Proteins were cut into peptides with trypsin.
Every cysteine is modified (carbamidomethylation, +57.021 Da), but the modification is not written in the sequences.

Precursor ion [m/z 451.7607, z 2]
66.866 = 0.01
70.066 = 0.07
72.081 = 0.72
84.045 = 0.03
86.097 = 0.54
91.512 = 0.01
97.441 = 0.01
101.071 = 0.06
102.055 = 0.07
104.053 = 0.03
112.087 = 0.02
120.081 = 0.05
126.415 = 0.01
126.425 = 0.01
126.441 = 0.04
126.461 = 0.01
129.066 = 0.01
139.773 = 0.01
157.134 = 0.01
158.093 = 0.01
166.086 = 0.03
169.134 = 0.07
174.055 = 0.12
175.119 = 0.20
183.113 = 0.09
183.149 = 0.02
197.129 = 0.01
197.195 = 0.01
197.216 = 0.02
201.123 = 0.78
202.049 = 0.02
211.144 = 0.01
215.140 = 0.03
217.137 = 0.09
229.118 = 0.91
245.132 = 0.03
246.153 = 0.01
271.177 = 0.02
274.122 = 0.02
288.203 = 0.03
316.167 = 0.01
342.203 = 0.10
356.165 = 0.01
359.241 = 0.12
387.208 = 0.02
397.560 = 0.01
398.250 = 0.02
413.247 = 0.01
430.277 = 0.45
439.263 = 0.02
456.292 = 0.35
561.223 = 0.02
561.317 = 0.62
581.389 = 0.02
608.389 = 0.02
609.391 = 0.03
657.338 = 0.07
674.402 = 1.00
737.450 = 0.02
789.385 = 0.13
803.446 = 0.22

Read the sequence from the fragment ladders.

Charge 2+ and m/z 451.7607 put the neutral mass of the precursor at 901.507 Da.

Here is the y series, read from the C-terminus and starting from water plus a proton (19.018):
y1 175.119: +156.101 = R
y2 288.203: +113.084 = L/I
y3 359.241: +71.038 = A
y4 430.277: +71.036 = A
y5 561.317: +131.040 = M
y6 674.402: +113.085 = L/I
y7 803.446: +129.044 = E
Delta (MH+ - last y): 99.07 = V

b series, reading in from the N-terminus, initial value a proton (1.007):
b2 229.118: +228.111 = maybe D + L/I, or E + V, or M + P; order not shown
b3 342.203: +113.085 = L/I

VELMAALR matches; calculated mass 901.506 Da. The steps do not tell L from I, so the letters chosen there are not shown by the ladders.

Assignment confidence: near certain
Fragment matches:
imm V	72.081
imm E-H2O	84.045
imm L/I	86.097
imm E	102.055
imm M	104.053
imm R-NH3	112.087
y1-NH3	158.093
y1	175.119
a2	201.123
int LM-CO	217.137
b2	229.118
int LM	245.132
y2-NH3	271.177
int MAA	274.122
y2	288.203
int LMA	316.167
b3	342.203
y3	359.241
int LMAA	387.208
y4-NH3	413.247
y4	430.277
y5	561.317
y6	674.402
y7	803.446